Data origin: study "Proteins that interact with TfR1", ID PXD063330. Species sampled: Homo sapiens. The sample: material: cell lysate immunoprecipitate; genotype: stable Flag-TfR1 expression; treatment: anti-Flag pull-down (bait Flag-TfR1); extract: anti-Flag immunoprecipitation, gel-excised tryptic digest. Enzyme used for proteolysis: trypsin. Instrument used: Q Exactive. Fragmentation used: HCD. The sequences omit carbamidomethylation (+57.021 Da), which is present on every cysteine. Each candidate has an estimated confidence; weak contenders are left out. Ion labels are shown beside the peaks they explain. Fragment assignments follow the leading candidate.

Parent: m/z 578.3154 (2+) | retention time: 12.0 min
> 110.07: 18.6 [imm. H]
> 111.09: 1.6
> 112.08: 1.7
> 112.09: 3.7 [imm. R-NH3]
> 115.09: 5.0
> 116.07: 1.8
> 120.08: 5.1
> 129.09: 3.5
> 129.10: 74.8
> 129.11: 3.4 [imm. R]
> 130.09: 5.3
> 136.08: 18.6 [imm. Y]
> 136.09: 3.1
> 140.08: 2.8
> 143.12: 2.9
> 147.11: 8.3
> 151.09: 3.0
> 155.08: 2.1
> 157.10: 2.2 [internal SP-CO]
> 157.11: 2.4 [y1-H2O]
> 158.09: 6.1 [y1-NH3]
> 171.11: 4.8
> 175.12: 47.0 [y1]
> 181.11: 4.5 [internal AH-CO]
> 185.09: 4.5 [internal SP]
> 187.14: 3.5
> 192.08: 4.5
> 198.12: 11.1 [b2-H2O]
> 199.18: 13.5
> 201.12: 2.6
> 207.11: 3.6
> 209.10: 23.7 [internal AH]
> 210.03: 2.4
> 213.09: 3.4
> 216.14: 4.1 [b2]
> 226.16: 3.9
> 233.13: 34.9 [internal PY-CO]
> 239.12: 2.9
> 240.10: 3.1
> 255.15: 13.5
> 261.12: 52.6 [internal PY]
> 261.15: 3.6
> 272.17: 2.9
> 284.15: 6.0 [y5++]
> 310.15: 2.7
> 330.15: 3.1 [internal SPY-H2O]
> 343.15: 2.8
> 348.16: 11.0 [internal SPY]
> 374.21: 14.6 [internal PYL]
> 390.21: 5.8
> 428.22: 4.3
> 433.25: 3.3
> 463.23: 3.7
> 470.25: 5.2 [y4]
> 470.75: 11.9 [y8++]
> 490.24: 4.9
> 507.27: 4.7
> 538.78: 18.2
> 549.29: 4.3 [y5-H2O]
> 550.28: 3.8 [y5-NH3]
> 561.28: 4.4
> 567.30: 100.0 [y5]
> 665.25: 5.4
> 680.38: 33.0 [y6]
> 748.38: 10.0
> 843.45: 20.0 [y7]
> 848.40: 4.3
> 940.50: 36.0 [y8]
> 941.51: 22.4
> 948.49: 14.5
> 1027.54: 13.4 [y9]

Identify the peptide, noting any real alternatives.
KSPYLPSAHR
Posterior probability: 99%

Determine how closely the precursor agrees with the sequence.
The m/z should be 578.3171 in theory, so the error is -2.9 ppm.

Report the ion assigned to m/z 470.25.
m/z 470.25: y4, the last 4 residues (SAHR), charge 1+.